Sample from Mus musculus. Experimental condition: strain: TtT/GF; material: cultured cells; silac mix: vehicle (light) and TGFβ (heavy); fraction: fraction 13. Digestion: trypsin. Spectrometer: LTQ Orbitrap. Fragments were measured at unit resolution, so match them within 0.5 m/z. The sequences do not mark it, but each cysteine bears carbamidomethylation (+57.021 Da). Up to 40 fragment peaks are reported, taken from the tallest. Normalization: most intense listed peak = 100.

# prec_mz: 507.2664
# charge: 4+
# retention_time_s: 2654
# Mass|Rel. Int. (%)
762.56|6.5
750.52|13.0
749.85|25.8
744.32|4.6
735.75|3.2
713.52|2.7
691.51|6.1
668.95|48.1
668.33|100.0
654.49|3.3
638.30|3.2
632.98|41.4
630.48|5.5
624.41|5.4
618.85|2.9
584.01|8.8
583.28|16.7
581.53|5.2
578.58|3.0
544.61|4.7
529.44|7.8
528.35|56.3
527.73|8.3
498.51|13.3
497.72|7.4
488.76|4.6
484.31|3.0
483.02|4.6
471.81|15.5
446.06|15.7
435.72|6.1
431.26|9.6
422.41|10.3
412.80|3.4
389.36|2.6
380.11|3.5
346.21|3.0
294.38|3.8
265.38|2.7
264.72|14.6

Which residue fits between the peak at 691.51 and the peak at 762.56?
For a gap of 71.05, the match is alanine (A), with residue mass 71.04.

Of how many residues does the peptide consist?
Peptide length = 16 residues.

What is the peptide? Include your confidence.
HEEHER(+6)PPFVAYPHLR(+6)
Confidence: 99%

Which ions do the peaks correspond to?
294.38,y2
431.26,y3
528.35,y4
264.72,y4^2
691.51,y5
762.56,y6
583.28,b9^2
632.98,b10^2
668.33,b11^2
446.06,b11^3
749.85,b12^2
529.44,y4+i